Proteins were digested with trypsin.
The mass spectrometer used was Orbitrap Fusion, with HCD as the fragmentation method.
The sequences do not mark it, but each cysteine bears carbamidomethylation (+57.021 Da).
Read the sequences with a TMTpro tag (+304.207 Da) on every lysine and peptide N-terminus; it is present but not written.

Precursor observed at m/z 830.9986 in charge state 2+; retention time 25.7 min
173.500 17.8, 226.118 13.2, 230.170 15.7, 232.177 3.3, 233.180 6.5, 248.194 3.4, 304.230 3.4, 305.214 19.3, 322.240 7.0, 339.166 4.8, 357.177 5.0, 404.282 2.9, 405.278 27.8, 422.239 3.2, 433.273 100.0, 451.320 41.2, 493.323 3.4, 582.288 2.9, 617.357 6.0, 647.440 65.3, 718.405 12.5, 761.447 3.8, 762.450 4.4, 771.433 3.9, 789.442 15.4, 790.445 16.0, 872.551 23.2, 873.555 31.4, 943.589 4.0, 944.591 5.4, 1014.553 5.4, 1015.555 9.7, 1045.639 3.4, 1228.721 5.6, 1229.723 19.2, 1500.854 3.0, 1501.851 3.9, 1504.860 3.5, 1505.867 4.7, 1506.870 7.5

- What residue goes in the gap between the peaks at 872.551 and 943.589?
  Peak-to-peak difference 71.038; matches alanine (A), residue mass 71.037.

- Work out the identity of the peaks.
  y1+ +K 451.32, y3+ +PV 647.44, y5+ +PQ 872.55, y6+ +A 943.59, y9+ +PST 1228.72, b1+ +Q 433.27, b3+ +PS 617.36, b4+ +T 718.41, b5+ +A 789.44, b7+ +PQ 1014.55, b5-H2O+ 771.43, a1+ 405.28, a5+ 761.45, int. PQ 226.12, int. PSTA 357.18, int. PQPV 422.24, int. PSTAPQ 582.29, intact tag 305.21

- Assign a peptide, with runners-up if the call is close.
  QPSTAPQPVK
Conf.: confident, 99%
Other candidates: none in contention

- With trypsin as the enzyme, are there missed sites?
  The peptide contains none.

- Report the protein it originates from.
  Bridge-like lipid transfer protein family member 1 (Bltp1, F1LVK0), residues 2912 to 2921 (not unique: other genes encoding it, 1).